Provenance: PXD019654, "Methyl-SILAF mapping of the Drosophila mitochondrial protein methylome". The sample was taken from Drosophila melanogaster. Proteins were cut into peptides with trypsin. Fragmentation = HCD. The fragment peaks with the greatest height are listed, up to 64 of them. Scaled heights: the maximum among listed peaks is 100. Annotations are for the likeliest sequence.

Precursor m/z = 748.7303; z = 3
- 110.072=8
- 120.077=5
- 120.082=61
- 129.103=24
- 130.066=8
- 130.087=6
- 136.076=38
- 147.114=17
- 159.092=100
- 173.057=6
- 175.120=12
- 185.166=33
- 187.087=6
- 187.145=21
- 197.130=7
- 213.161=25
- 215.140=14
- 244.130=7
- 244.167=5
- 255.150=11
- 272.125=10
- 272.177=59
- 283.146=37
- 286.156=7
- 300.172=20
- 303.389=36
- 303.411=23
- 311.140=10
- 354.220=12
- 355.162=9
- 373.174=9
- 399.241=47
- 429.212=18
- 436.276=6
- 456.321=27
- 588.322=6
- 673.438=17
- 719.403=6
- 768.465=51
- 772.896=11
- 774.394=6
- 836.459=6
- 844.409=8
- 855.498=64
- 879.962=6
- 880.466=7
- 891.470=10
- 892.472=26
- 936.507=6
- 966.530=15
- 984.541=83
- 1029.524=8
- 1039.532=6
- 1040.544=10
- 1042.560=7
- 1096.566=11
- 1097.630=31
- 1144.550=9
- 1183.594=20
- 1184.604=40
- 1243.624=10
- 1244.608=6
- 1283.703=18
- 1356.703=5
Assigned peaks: y1 +K = 147.114, y8 = 844.409, y10 +GK = 1029.524, y11 +D = 1144.550, y12 +V = 1243.624, y13 +L = 1356.703, y15++ +ST = 772.896, y17++ +TL = 879.962, y18++ +L = 936.507, b2 +DG = 173.057, b3 +V = 272.125, b4 +T = 373.174, y1-H2O = 129.103, y1-NH3 = 130.087, b4-H2O = 355.162, a3 = 244.130, H immonium = 110.072, F immonium = 120.082, y17++ iso1 = 880.466
Best candidate: DGVTLTLSTLVDGKNFNAGGHK
Confidence: 99%
Calculated mass: 2243.1546 Da
Explained intensity: 18%
Bond coverage: 11 of 21
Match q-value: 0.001
Protein: Voltage-dependent anion-selective channel (porin, Q94920)
Protein positions: 252-273
Protein's organism: Drosophila melanogaster
Likely interfering peptide: LVWIESPTNPLVK, 2+, precursor 748.43. Ions: b2 = 213.161, b3 = 399.241, y4 = 456.321, y7 = 768.465, y8 = 855.498, y9 = 984.541, b9 = 1040.544, y10 = 1097.630, y11 = 1283.703